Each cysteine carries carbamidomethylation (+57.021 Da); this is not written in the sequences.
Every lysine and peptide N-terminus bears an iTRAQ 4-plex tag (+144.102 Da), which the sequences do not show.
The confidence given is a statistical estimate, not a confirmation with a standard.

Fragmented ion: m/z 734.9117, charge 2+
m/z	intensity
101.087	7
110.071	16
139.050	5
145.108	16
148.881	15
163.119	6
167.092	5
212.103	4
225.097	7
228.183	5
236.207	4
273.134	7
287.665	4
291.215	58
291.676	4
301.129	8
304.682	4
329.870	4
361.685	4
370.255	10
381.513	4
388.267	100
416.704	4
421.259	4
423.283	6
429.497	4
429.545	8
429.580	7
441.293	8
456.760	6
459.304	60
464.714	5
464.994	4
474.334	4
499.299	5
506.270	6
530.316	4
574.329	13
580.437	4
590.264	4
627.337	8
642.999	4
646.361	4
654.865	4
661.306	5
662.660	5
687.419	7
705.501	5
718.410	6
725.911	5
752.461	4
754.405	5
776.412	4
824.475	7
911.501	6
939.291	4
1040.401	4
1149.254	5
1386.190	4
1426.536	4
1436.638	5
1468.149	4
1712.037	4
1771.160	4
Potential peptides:
#1 IYHSHIDAPK: almost certain
Formula: C62[13C]6H105N17[15N]2O17
Calculated mass: 1467.8078 Da
Precursor mass error: +0.7 ppm
Intensity explained: 60%
Observed mass: 1467.809 Da
Peak assignments:
110.071 imm H
145.108 tag ion
225.097 int HS
273.134 int YH-CO
291.215 y1
301.129 int YH
370.255 y2-H2O
388.267 y2
421.259 b2
441.293 y3-H2O
459.304 y3
530.316 a3
574.329 y4
627.337 b4-H2O
687.419 y5
725.911 parent-H2O^2
824.475 y6
911.501 y7

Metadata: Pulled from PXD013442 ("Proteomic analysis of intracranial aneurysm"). Organism of origin: Homo sapiens. The sample: material: brain vessel tissue; groups in itraq mix: control and three intracranial aneurysm subgroups (pooled). Digestion protease: trypsin. Instrument and fragmentation method: LTQ Orbitrap, HCD.